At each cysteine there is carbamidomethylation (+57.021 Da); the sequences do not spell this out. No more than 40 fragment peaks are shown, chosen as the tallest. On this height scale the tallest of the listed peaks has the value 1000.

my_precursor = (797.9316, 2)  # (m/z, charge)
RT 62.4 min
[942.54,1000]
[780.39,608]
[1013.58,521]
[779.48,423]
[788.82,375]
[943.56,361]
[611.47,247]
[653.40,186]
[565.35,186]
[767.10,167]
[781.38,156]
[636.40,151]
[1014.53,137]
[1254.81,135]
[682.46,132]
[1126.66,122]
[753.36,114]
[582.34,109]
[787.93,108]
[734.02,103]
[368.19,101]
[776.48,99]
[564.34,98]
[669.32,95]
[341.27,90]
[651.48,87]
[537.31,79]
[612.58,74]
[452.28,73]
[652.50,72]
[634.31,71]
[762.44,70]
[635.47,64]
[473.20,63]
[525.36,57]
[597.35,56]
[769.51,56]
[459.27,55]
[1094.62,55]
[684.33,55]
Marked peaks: y4 (459.27) | y9 (942.54) | y10 (1013.58) | y11 (1126.66) | y12 (1254.81) | y14++ (734.02) | b3 (341.27) | b5 (582.34) | b6 (653.40) | b4-NH3 (452.28) | b5-NH3 (565.35) | b6-NH3 (636.40) | prec-H2O++ (788.82) | y9 M+1 (943.56) | y10 M+1 (1014.53)
Ranked matches:
- QLVQLAPEDAAGVQR, very likely, 90%
Mods: none | Elemental formula: C68H115N21O23 | Calculated monoisotopic mass: 1593.8475 Da | Precursor error: +0.7 ppm | Explained intensity: 53% | Cleavages seen: 6 of 14 | Order taken from the database: L2-V3, P7-A11, G12-R15

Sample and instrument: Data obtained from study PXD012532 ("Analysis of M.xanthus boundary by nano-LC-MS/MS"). The sample derives from Myxococcus xanthus DK 1622. The sample: strain: DK1622; material: colony cells from interaction zone; medium: CTT agar (1.5%); pairing: wild type with wild type (non-boundary); genotype: wild type. Digestion was done with trypsin. Instrument = LTQ Orbitrap Velos; fragmentation = CID. Fragment tolerance: 0.5 m/z.